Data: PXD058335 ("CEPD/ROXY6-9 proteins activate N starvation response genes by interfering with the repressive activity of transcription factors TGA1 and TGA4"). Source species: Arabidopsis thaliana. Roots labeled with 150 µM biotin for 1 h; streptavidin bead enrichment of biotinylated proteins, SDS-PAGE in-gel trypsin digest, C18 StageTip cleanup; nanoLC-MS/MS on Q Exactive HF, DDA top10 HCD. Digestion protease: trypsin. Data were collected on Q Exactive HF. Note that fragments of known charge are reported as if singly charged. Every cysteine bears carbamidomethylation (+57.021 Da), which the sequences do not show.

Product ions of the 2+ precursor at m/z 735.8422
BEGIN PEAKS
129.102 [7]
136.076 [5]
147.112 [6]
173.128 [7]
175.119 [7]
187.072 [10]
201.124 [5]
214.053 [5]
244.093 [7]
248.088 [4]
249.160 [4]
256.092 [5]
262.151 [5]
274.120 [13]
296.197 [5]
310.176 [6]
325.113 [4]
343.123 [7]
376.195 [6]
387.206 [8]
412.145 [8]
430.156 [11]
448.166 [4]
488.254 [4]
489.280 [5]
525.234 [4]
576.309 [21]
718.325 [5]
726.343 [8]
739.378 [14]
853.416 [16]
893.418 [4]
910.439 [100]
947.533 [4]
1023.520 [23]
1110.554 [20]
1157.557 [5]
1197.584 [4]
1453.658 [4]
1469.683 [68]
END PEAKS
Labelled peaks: y1 = 175.12; y2 = 262.15; y3 = 376.20; y4 = 489.28; y5 = 576.31; y6 = 739.38; y7 = 853.42; y8 = 910.44; y9 = 1023.52; y10 = 1110.55; y11 = 1197.58; b2 = 187.07; b5 = 448.17; y8-NH3 = 893.42; b3-H2O = 256.09; b4-H2O = 343.12; b5-H2O = 430.16; SI-CO internal = 173.13; SI internal = 201.12; immonium Y = 136.08
Possible peptides:
* ADSSSIGNYSLNSR, 99%
PTMs: none; Elemental formula: C59H95N19O25; Precursor mass error: -3.3 ppm; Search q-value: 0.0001; Neutral mass: 1469.670 Da